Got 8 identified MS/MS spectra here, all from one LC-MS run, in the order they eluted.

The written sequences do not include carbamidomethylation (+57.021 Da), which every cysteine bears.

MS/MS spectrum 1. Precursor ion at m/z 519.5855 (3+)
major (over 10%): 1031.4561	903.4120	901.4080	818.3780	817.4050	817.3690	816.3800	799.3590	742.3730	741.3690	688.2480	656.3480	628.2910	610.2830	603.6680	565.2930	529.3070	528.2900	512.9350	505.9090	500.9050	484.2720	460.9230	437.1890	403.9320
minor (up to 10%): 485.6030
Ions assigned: 528.2900: y4, 628.2910: b5, 656.3480: y5, 741.3690: b6, 799.3590: y6-NH3, 816.3800: y6, 901.4080: b7
Sequences that fit:
#1 QHNTFICQPQQR (fairly high, 90%)
Molecular formula: C65H101N23O20S; Protein's organism: Chlamydomonas reinhardtii

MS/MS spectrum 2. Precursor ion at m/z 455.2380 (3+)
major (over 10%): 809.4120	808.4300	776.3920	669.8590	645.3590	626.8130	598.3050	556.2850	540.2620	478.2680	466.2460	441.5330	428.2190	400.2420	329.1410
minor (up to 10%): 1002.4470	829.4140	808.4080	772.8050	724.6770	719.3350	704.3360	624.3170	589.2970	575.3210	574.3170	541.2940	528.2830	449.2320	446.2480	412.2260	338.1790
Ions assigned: 428.2190: b4, 449.2320: precursor-H2O+++, 556.2850: b5, 574.3170: y5, 645.3590: y6, 719.3350: b6, 808.4300: y7
Sequences that fit:
#1 RAAEQYAADLQK (fairly high, 90%)
Molecular formula: C58H94N18O20; Protein's organism: Chlamydomonas reinhardtii

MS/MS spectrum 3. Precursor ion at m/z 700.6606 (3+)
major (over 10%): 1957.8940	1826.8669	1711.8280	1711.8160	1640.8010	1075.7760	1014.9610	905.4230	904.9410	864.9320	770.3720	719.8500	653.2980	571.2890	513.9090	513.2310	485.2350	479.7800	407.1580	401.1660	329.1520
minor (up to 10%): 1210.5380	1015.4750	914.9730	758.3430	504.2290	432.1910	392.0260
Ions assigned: 479.7800: y7++, 719.8500: y11++, 770.3720: y12++, 904.9410: y15-H2O++, 905.4230: y15-NH3++, 1014.9610: y17++, 1640.8010: y13, 1711.8280: y14, 1826.8669: y15, 1957.8940: y16
Sequences that fit:
#1 AAMDATTSDYDREKLQER (fairly high, 90%)
Molecular formula: C85H138N26O34S; Protein's organism: Chlamydomonas reinhardtii

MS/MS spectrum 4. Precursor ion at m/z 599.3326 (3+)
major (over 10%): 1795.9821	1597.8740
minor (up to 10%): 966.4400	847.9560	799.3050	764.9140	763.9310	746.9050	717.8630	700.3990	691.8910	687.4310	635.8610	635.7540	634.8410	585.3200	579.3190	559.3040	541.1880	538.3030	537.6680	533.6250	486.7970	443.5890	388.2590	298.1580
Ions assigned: 579.3190: y10++, 635.8610: y11++, 763.9310: y13++, 847.9560: y15++, 1597.8740: y14
Sequences that fit:
#1 TPAQQIADRQKELAAR (fairly high, 90%)
Molecular formula: C75H130N26O25

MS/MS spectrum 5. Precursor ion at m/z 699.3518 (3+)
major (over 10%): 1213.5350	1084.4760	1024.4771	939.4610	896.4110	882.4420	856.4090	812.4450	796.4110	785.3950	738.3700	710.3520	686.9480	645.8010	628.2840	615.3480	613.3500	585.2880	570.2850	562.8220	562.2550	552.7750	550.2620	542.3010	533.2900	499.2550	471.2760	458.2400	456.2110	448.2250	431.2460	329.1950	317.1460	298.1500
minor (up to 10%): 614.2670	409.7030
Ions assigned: 329.1950: y3, 456.2110: internal-PTEQ, 471.2760: y5, 542.3010: y6, 570.2850: y12++, 613.3500: y7, 785.3950: b9, 796.4110: y17-H2O++, 812.4450: y9, 856.4090: b10, 939.4610: b11-H2O
Sequences that fit:
#1 AGSEAAVAQATPTEQAAAAAPGR (fairly high, 90%)
Molecular formula: C86H142N28O33; Protein's organism: Chlamydomonas reinhardtii

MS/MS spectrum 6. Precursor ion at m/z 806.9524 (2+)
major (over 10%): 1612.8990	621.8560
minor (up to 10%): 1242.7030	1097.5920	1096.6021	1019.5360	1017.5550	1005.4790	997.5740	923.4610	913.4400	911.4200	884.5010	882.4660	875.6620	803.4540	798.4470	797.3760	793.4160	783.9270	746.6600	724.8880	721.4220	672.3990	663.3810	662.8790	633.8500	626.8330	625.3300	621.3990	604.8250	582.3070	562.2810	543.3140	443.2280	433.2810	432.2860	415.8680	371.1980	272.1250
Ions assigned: 272.1250: b3, 371.1980: b4, 432.2860: y4, 582.3070: b12-H2O++, 621.8560: y12++, 625.3300: internal-PKDVNA, 626.8330: b13++, 662.8790: y13-NH3++, 663.3810: y13-NH3++ 13C, 672.3990: y7-NH3, 724.8880: b15-H2O++, 793.4160: b8-NH3, 798.4470: precursor-NH3++, 803.4540: y8, 1017.5550: y10, 1242.7030: y12, 1612.8990: precursor
Sequences that fit:
#1 GDVVPKDVNASVATIK (fairly high, 90%)
Molecular formula: C70H121N19O24

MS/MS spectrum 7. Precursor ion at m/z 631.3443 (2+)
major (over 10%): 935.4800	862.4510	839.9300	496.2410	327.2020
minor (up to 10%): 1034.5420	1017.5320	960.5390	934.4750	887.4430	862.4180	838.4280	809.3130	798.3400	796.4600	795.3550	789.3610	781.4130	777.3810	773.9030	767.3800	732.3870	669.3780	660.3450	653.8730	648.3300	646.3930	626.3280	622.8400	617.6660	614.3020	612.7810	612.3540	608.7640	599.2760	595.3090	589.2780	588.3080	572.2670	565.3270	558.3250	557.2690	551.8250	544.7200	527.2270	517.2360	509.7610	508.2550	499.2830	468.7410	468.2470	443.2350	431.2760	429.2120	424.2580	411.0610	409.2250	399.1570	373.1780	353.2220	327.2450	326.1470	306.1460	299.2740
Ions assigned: 327.2020: b3, 424.2580: b4, 468.2470: y9++, 496.2410: y4, 565.3270: y11-H2O++, 595.3090: y5, 622.8400: precursor-NH3++, 781.4130: y7, 838.4280: y8, 935.4800: y9, 1017.5320: y10-NH3, 1034.5420: y10
Sequences that fit:
#1 NLVPGVSVYGEK (high, 99%)
Molecular formula: C57H92N14O18; Protein's organism: Chlamydomonas reinhardtii

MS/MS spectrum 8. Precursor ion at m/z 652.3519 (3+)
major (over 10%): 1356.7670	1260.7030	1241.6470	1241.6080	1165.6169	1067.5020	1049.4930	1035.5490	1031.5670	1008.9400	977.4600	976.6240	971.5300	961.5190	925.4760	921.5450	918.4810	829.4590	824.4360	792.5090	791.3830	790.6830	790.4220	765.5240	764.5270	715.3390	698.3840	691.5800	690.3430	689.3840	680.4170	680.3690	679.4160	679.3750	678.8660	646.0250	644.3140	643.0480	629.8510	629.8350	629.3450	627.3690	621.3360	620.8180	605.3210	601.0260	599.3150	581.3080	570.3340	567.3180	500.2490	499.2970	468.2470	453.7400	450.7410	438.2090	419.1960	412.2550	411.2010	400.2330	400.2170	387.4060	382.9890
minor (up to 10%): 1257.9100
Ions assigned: 400.2330: y3, 411.2010: b6-H2O, 468.2470: internal-PELQ, 499.2970: y4, 500.2490: b7, 581.3080: b8-H2O, 599.3150: b8, 620.8180: y10-NH3++, 627.3690: y5, 629.3450: y10++, 678.8660: y11++, 680.3690: b9-H2O, 698.3840: b9, 790.4220: y6, 918.4810: y7, 1031.5670: y8, 1165.6169: b13
Sequences that fit:
#1 GAGTAAAVVPELQYQVQPR (high, 99%)
Molecular formula: C86H139N25O27; Protein's organism: Chlamydomonas reinhardtii

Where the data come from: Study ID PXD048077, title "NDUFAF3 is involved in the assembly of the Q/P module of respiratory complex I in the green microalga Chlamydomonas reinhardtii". The origin of the sample is Chlamydomonas reinhardtii. Purified mitochondria lysed in DDM/Triton buffer; FLAG or Protein G (anti-TYKY) immunoprecipitation; eluates reduced, alkylated, trypsin digested; nanoElute 2 on Aurora C18 column, 70 min gradient, TIMS-TOF Pro 2, DDA. Conditions of this sample: material: purified mitochondria; extract: immunoprecipitation eluate. Protein cleavage by trypsin. The peptides were measured on Q Exactive.